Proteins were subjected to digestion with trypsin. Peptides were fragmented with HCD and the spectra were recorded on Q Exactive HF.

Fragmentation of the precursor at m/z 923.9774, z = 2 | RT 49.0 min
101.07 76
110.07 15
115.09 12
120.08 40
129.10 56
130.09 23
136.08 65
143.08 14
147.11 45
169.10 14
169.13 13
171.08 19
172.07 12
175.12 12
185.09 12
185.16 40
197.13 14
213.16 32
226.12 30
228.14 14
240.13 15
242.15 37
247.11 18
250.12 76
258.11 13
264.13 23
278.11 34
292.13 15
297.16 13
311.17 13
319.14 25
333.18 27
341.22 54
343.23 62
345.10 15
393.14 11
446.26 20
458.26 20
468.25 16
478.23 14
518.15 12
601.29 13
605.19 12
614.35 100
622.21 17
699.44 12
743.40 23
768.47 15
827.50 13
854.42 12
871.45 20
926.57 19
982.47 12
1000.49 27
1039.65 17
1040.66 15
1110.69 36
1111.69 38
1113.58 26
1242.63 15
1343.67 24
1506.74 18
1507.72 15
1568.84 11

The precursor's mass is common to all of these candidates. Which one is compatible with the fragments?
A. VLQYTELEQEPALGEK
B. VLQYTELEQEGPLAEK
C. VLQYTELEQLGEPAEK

A - VLQYTELEQEPALGEK. Matched b and y ions: 13 for A, 11 for B and 10 for C.

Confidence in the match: almost certain
Labelled peaks: 101.07 immonium Q; 129.10 y1-18; 130.09 y1-17; 136.08 immonium Y; 147.11 y1; 185.16 a2; 213.16 b2; 242.15 internal ALG; 333.18 y3; 341.22 b3; 446.26 y4; 468.25 internal PALGE; 614.35 y6; 743.40 y7; 854.42 y8-17; 871.45 y8; 982.47 y9-18; 1000.49 y9; 1113.58 y10; 1242.63 y11; 1343.67 y12; 1506.74 y13